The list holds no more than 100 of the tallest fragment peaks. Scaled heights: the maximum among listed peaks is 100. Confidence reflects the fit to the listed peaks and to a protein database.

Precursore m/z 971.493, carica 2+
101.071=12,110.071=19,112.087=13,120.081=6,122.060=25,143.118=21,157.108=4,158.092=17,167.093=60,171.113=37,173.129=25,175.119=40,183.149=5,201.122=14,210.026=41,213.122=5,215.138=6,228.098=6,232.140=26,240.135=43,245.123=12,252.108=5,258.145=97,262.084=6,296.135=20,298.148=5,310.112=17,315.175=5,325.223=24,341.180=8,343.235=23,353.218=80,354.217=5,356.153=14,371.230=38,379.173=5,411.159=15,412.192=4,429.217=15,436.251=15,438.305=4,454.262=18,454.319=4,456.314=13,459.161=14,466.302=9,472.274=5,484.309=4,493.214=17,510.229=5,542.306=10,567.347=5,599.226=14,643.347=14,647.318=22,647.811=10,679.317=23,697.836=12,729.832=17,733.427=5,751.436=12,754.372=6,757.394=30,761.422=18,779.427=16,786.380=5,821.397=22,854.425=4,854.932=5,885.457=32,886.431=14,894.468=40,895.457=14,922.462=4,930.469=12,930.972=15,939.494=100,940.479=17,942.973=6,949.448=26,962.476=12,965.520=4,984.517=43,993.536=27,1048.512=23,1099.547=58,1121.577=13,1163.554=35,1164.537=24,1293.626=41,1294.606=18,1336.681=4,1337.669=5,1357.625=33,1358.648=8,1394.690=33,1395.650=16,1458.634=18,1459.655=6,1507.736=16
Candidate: GLSILTH[Carbamidomethyl]DVQSQLNM[Oxidation]GR
How sure: highly likely
Modifications: carbamidomethylation on H7 and oxidation on M15
Molecular formula: C80H136N26O28S
Calculated mass: 1940.9738 Da
Explained intensity: 70%
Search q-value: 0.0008
Species: Homo sapiens
Neutral mass: 1940.971 Da
Labelled peaks:
939.494: p-64^2
258.145: b(3)
353.218: b(4)-18
1099.547: y(10)-64
984.517: y(9)-64
240.135: b(3)-18
1293.626: y(11)-64
175.119: y(1)
894.468: b(8)
371.230: b(4)
171.113: b(2)
1163.554: y(10)
1357.625: y(11)
885.457: y(8)-64
757.394: y(7)-64
993.536: b(9)
232.140: y(2)
949.448: y(8)
173.129: internal LS-28
343.235: a(4)
679.317: y(11)^2
1048.512: y(9)
647.318: y(11)-64^2
821.397: y(7)
143.118: a(2)
296.135: internal TH[Carbamidomethyl]
110.071: imm(H)
761.422: b(7)-18
729.832: y(12)^2
493.214: y(4)
158.092: y(1)-17
310.112: internal H[Carbamidomethyl]D
779.427: b(7)
429.217: y(4)-64
411.159: internal TH[Carbamidomethyl]D
201.122: internal LS
886.431: y(15)^2
112.087: imm(R-17)
456.314: a(5)
1121.577: b(10)
697.836: y(12)-64^2
101.071: imm(Q)
962.476: p-18^2
542.306: y(5)-64
466.302: b(5)-18
942.973: y(16)^2
215.138: internal LT
262.084: internal NM[Oxidation]
786.380: y(13)^2
510.229: internal TH[Carbamidomethyl]DV
567.347: b(6)-18
379.173: y(3)
315.175: y(3)-64
1336.681: b(12)
484.309: b(5)
157.108: y(1)-18

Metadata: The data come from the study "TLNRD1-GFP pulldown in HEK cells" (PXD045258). The sample was sourced from Homo sapiens. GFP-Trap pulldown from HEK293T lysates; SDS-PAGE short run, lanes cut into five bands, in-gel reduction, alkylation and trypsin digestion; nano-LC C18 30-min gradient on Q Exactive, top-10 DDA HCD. The sample: strain: HEK293T; material: cell lysate; genotype: transient expression of GFP-TLNRD1; treatment: GFP-TLNRD1 bait; medium: DMEM with 10% fetal bovine serum; extract: GFP-Trap pulldown. The digestion used trypsin. Instrument = Orbitrap Fusion Lumos; fragmentation = HCD.